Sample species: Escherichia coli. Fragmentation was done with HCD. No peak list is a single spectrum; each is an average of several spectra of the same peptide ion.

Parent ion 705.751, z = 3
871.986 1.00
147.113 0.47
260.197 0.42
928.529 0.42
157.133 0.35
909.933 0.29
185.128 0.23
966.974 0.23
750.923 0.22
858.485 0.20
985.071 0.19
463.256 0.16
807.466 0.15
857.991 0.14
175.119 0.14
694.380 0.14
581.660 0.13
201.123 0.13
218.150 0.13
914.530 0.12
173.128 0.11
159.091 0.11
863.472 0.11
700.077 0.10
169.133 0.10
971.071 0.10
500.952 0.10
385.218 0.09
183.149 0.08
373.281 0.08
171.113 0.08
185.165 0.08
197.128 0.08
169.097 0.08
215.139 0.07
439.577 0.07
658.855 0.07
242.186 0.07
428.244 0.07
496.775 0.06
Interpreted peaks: y1 +K 147.113, y2 +I 260.197, y3 +I 373.281, b3 +RVE 385.218, b8^2+ 428.244, b9^2+ +H 496.775, b13^2+ 694.380, b14^2+ +L 750.923, b15^2+ +L 807.466, b16^2+ +E 871.986, b17^2+ +I 928.529, b18^2+ +I 985.071, y2-H2O 242.186, y18-H2O^2+ 971.071, b16-NH3^2+ 863.472, precursor-NH3^3+ 700.077, int. AL-CO 157.133, int. PV-CO 169.133, int. AL 185.128, int. PV 197.128
Call: RVEGTGVRHPVQALLEIIK
Est. probability: 99%
Runners-up: none in contention
Modifications: none | Formula: C94H163N29O26 | Protein match: D-2-hydroxyglutarate dehydrogenase (ydiJ, P77748) | Residues: 1000-1018 | Order not shown by the fragments: R1-E3, G4-R8, P10-A13